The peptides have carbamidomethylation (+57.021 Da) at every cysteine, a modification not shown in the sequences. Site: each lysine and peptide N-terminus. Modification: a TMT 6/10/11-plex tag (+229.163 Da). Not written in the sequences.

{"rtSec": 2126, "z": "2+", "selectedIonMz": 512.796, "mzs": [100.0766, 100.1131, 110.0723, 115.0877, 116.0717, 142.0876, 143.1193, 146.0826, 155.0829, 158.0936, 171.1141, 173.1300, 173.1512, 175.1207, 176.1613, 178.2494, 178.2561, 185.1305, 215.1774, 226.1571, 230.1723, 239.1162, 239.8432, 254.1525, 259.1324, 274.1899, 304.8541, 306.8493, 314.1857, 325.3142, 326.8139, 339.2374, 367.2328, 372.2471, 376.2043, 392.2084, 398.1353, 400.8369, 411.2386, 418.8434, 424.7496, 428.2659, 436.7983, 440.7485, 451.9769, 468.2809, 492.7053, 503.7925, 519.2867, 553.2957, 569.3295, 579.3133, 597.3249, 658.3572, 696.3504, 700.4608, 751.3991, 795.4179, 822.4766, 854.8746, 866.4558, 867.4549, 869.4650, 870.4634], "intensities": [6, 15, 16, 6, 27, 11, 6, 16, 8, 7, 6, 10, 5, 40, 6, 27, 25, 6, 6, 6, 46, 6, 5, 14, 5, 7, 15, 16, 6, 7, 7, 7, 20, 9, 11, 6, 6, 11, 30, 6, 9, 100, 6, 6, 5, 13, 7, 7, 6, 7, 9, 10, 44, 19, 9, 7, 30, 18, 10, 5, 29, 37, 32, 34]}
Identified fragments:
* 110.07 = Imm-H
* 158.09 = y(1)-NH3
* 175.12 = y(1)
* 230.17 = cleaved tag
* 254.15 = int. PGV
* 274.19 = y(2)
* 314.19 = y(3)-NH3
* 339.24 = a(1)
* 367.23 = b(1)
* 376.20 = b(5)++
* 411.24 = y(4)-NH3
* 428.27 = y(4)
* 468.28 = b(2)
* 503.79 = prec-H2O++
* 569.33 = a(3)
* 579.31 = b(3)-H2O
* 597.32 = b(3)
* 658.36 = y(6)
* 751.40 = b(5)
Peptide: HTEPGVR
Confidence: 0.95
Mods: only the fixed ones; Formula: C41[13C]4H74N13[15N]O13; Theoretical neutral mass: 1023.5664 Da; Matched intensity: 46%; Bond coverage: 5 of 6; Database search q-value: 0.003; Protein: Elongation factor P (efp, B8FQ76); Neutral mass: 1023.577 Da; Order not shown by the fragments: P4-G5

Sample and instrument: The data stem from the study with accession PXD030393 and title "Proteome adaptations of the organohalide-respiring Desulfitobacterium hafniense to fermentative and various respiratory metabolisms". The sample under study is from Desulfitobacterium hafniense DCB-2. Desulfitobacterium hafniense strain DCB-2 was grown in six conditions (pyruvate fermentation and five respiratory combinations of electron donors: pyruvate, lactate, H2; and acceptors: fumarate, the organohalide 3-chloro-4-hydroxyphenylacetate) to identify proteins linked to each energy metabolism. Triplicate cultures (18 samples) were split over two TMT10plex sets with a pooled bridge channel, each set fractionated into 12 OFF-Gel fractions. Conditions of this sample: strain: DCB-2; material: cells; extract: OFF-Gel peptide fraction; fraction: 09. The peptides come from proteins digested with trypsin. Fragmentation by HCD; spectra measured on Orbitrap Fusion Lumos.